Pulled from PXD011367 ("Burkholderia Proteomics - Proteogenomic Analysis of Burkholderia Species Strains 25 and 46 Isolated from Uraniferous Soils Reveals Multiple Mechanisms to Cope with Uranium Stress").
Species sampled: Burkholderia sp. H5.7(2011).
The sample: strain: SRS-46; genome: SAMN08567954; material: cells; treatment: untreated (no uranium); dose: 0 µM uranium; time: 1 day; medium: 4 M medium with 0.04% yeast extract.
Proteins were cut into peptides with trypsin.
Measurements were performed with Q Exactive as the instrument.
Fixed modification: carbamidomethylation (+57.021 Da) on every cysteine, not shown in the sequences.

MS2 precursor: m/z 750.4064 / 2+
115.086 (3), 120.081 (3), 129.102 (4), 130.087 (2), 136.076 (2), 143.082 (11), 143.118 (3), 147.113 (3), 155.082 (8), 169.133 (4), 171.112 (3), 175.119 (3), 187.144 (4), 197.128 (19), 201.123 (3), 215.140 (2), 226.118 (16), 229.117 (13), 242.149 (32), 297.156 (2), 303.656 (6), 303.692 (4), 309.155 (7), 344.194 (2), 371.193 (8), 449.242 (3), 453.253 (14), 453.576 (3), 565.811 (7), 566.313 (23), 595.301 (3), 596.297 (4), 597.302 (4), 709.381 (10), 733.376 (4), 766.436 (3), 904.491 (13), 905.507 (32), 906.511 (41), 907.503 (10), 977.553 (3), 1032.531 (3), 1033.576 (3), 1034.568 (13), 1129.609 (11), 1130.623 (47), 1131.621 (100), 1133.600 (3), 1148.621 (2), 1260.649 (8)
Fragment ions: y1 +R (175.119), y4 +FLC (595.301), y10 (1129.609), b2 +AA (143.082), b3 +V (242.149), b4 +E (371.193), b7 +PGA (596.297), b10 +PVL (905.507), b11-H2O (1034.568), a2 (115.086), internal-PGA (226.118), imm. F (120.081)
Rank 1: AAVEPGAPVLFLCR (confidence 90%)
Modifications: only the fixed ones
Molecular formula: C68H110N18O18S
Theoretical neutral mass: 1498.7966 Da
Matched intensity: 26%
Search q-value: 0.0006
Precursor neutral mass: 1498.798 Da
Residues whose order the peaks leave open: P5-A7, P8-L10, F11-C13